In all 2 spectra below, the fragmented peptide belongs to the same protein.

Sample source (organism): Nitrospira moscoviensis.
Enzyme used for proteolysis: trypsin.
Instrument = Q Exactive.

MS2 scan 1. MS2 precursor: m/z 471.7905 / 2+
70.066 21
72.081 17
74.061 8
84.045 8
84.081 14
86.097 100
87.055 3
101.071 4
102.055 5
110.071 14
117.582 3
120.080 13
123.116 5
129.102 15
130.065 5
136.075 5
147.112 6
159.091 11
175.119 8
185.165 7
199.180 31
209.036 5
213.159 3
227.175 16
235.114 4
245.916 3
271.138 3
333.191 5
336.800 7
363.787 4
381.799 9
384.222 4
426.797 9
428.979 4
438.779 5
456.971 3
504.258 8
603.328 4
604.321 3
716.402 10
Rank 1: ILIVGNWK (99%)
Ions assigned: 72.08 [immonium V] | 84.08 [immonium K-NH3] | 86.10 [immonium L/I] | 87.06 [immonium N] | 129.10 [y(1)-H2O+] | 147.11 [y(1)+] | 159.09 [immonium W] | 185.17 [int. IV-CO] | 199.18 [a(2)+] | 213.16 [int. IV] | 227.18 [b(2)+] | 271.14 [int. VGN] | 333.19 [y(2)+] | 384.22 [int. IVGN] | 504.26 [y(4)+] | 603.33 [y(5)+] | 716.40 [y(6)+]

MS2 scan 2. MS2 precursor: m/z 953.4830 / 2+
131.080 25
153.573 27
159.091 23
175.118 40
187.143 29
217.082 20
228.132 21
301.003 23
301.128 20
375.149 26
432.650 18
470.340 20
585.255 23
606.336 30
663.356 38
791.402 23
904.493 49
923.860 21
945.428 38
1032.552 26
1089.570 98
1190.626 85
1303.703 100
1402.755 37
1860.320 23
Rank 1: GTTDEVLTGQLQGGLGGFR (99%)
Ions assigned: 131.08 [a(2)+] | 175.12 [y(1)+] | 217.08 [int. TD] | 228.13 [int. GGL] | 375.15 [b(4)+] | 585.26 [b(6)-H2O+] | 606.34 [y(6)+] | 663.36 [y(7)+] | 791.40 [y(8)+] | 904.49 [y(9)+] | 1032.55 [y(10)+] | 1089.57 [y(11)+] | 1190.63 [y(12)+] | 1303.70 [y(13)+] | 1402.76 [y(14)+]

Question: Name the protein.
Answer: Triosephosphate isomerase (tpiA, A0A0K2G987).

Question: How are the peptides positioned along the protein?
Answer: ILIVGNWK (4-11), GTTDEVLTGQLQGGLGGFR (138-156).

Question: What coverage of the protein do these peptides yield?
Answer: 10% (27 of 258 residues).